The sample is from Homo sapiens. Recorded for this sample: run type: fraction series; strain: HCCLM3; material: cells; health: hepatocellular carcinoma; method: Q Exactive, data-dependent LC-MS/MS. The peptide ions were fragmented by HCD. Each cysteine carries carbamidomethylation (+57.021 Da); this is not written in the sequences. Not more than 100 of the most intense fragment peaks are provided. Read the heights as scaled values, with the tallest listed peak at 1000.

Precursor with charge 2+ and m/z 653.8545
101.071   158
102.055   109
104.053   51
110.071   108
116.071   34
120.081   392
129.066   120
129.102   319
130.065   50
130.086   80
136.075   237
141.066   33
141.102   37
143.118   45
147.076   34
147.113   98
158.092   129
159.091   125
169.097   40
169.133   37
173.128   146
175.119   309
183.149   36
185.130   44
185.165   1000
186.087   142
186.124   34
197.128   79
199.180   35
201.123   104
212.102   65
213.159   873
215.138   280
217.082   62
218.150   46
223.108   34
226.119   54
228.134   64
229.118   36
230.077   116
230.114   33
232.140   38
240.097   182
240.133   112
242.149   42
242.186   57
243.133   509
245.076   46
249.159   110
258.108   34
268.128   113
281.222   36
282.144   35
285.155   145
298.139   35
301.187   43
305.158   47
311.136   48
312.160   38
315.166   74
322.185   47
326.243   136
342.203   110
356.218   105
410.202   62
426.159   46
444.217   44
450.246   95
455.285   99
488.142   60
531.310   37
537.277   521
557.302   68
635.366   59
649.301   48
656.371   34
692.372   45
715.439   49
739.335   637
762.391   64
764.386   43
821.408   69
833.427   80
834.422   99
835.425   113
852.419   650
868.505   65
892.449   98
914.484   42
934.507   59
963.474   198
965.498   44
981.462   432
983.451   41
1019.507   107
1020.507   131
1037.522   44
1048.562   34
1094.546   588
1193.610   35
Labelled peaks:
175.119: y1
322.185: y2
450.246: y4
537.277: y5
739.335: y7
852.419: y8
981.462: y9
1094.546: y10
1193.610: y11
213.159: b2
326.243: b3
455.285: b4
914.484: b9
158.092: y1-NH3
305.158: y2-NH3
185.165: a2
101.071: internal-GA-CO
129.066: internal-GA
173.128: internal-LS-CO
201.123: internal-LS
215.138: internal-LE-CO
243.133: internal-LE
342.203: internal-VLE
356.218: internal-LEL
102.055: immonium E
120.081: immonium F
Rank 1: LVLELSDSGAFR
Reliability: 99%
Modified residues: none
Calculated monoisotopic mass: 1305.6929 Da
Error: +1.2 ppm
Matched intensity: 59%
Protein match: Adipocyte plasma membrane-associated protein (APMAP, Q9HDC9)
Protein positions: 363-374
Taxon: Homo sapiens
Precursor neutral mass: 1305.694 Da
Stretches of unproven order: S6-D7